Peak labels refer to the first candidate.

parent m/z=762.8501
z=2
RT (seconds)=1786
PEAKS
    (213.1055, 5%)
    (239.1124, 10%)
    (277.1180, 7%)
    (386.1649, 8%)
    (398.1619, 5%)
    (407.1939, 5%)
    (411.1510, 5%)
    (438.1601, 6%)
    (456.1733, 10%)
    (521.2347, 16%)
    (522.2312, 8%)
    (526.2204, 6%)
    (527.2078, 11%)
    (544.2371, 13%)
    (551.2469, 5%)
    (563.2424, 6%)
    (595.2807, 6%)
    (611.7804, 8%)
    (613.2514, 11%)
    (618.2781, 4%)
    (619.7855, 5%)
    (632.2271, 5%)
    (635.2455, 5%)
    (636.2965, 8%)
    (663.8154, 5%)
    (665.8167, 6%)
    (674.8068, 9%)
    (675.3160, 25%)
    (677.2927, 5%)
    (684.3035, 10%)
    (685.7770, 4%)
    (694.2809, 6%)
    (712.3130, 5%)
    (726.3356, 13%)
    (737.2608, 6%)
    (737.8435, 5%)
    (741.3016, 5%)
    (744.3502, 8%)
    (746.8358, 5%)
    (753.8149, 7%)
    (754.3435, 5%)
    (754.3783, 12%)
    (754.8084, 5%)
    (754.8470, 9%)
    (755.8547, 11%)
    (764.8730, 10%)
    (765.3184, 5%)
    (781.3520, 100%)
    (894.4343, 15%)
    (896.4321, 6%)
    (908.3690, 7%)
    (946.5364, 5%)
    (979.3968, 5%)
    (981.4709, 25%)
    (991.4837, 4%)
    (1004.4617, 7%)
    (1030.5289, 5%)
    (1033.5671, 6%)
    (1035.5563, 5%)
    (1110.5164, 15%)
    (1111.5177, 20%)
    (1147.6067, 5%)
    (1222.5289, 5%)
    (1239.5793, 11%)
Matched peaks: y3 +MEK at 407.1939 | y4 +N at 521.2347 | y5 +Y at 684.3035 | y6 +P at 781.3520 | y7 +L at 894.4343 | y8 +S at 981.4709 | y9 +E at 1110.5164 | y10(2+) +Q at 619.7855 | b5 at 544.2371 | b7 +SL at 744.3502 | b9 +PY at 1004.4617 | y11-18(2+) at 674.8068 | y11-17(2+) at 675.3160 | b4-17 at 398.1619 | b5-18 at 526.2204 | b5-17 at 527.2078 | b6-18 at 613.2514 | b7-18 at 726.3356 | parent-17(2+) at 754.3435 | int. QQE at 386.1649 | int. PYNME at 635.2455 | parent-17(2+) iso1 at 754.8470 | y9 iso1 at 1111.5177
Plausible peptides:
#1 SAQQESLPYNMEK	99%
Mods: none | Elemental formula: C64H101N17O24S | Calculated mass: 1523.6926 Da | Share of listed intensity explained: 57% | Bonds covered: 8 of 12 | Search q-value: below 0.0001 | Precursor neutral mass: 1523.686 Da

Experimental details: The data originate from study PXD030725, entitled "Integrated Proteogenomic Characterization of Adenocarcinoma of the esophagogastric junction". Derived from Homo sapiens. Experimental condition: material: esophagogastric junction tissue. Proteolysis was carried out with trypsin. Acquisition instrument: autoflex.